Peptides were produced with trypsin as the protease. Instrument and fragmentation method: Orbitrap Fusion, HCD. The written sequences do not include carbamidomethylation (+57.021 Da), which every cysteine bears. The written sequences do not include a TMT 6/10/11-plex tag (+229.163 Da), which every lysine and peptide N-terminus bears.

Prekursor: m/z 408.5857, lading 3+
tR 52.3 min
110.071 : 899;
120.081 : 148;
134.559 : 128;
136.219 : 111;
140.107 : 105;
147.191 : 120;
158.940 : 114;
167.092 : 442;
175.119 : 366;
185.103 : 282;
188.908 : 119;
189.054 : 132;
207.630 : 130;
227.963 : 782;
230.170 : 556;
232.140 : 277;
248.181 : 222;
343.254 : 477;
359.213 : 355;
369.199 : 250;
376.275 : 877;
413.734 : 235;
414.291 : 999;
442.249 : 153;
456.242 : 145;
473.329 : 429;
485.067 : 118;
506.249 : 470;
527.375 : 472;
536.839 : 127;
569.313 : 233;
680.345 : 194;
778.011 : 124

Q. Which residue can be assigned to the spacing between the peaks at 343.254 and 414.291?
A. The peaks are 71.037 apart, matching alanine (A) with residue mass 71.037.

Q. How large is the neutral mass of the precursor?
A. M = (m/z − 1.00728) × 3 = 1222.735 Da.

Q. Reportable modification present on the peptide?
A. No.

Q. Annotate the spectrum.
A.
ion	m/z
imm. H	110.071
y1	175.119
y3^2	185.103
cleaved tag	230.170
y2	232.140
b1	343.254
y3	369.199
b2	414.291
b3	527.375
y5	569.313
y6-NH3	680.345

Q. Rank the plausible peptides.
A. LALQSLHGR (prob. 99%)

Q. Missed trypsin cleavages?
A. None.

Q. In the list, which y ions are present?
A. y1, y2, y3 and y5.

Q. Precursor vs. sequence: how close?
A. Error +0.3 ppm vs. calculated m/z 408.5856.